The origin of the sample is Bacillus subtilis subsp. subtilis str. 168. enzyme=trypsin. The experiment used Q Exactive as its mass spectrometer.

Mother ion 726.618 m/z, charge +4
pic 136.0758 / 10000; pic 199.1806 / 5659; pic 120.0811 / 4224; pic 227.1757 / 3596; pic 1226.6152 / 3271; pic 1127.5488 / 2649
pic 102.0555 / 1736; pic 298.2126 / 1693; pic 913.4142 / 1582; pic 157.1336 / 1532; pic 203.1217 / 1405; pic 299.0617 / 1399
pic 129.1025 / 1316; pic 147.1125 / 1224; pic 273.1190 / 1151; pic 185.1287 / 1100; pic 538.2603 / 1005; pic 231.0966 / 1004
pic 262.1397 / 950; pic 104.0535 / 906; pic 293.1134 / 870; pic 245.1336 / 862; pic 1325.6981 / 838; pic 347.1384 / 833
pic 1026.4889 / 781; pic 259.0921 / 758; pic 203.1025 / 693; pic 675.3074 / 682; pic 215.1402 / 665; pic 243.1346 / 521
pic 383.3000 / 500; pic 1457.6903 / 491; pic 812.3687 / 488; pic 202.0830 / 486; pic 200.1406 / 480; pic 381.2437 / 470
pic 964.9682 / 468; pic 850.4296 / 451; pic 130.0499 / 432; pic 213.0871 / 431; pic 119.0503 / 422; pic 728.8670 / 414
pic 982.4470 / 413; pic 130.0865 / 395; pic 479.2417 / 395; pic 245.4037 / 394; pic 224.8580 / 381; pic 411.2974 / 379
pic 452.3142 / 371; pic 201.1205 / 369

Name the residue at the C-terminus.
K = lysine.

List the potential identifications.
LLALSNAYETEEIMVVTITHHFEDK, 0.99

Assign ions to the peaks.
102.0555: imm E
104.0535: imm M
120.0811: imm F
129.1025: y1-18
130.0865: y1-17
136.0758: imm Y
147.1125: y1
157.1336: int LA-28
185.1287: int LA
199.1806: a2
202.0830: int SN
203.1025: int ET-28
213.0871: int ET-18
215.1402: int TI
227.1757: b2
231.0966: int ET
243.1346: int EI
245.1336: int IM
259.0921: int EE
262.1397: y2
273.1190: int SNA
293.1134: int YE
298.2126: b3
383.3000: a4
411.2974: b4
675.3074: y5
728.8670: y12(2+)
812.3687: y6
913.4142: y7
964.9682: y16(2+)
1026.4889: y8
1127.5488: y9
1226.6152: y10
1325.6981: y11

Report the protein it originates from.
Uncharacterized protein YwcH (ywcH, P39606), residues 296 to 320.

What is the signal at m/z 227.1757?
Peak m/z 227.1757 -> b2: the first 2 residues (LL), charge 1+.

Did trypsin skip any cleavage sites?
It has none.

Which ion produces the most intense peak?
m/z 136.0758 represents imm Y, namely the immonium ion of tyrosine.